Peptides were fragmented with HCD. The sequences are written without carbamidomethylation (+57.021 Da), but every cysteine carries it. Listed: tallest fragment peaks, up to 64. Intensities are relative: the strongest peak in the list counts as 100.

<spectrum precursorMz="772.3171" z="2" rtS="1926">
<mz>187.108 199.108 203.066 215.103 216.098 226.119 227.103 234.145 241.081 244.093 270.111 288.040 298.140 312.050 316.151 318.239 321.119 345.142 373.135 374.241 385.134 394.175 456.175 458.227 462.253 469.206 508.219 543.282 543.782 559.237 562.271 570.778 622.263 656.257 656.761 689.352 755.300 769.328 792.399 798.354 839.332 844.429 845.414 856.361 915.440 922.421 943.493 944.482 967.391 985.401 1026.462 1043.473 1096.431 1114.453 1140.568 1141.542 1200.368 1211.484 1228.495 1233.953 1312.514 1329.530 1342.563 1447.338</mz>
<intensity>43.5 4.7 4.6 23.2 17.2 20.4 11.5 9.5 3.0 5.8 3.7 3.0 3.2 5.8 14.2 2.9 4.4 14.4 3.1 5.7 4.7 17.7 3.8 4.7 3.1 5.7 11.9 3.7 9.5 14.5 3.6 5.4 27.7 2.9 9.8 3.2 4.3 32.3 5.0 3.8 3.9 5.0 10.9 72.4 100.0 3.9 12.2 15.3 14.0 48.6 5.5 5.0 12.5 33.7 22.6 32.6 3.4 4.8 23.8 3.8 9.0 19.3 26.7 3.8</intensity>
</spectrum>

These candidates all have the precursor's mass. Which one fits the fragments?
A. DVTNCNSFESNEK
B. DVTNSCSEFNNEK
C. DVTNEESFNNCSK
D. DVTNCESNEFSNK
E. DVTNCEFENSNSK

Chosen: C (DVTNEESFNNCSK).

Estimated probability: 99%
Interpreted peaks: 187.11 (a2); 215.10 (b2); 216.10 (internal-TN); 234.15 (y2); 244.09 (internal-NE); 298.14 (b3-H2O); 316.15 (b3); 345.14 (internal-TNE); 373.14 (internal-NEE); 394.18 (y3); 508.22 (y4); 559.24 (b5); 622.26 (y5); 656.76 (y11-NH3(2+)); 769.33 (y6); 839.33 (y7-NH3); 856.36 (y7); 967.39 (y8-H2O); 985.40 (y8); 1096.43 (y9-H2O); 1114.45 (y9); 1211.48 (y10-NH3); 1228.50 (y10); 1312.51 (y11-NH3); 1329.53 (y11)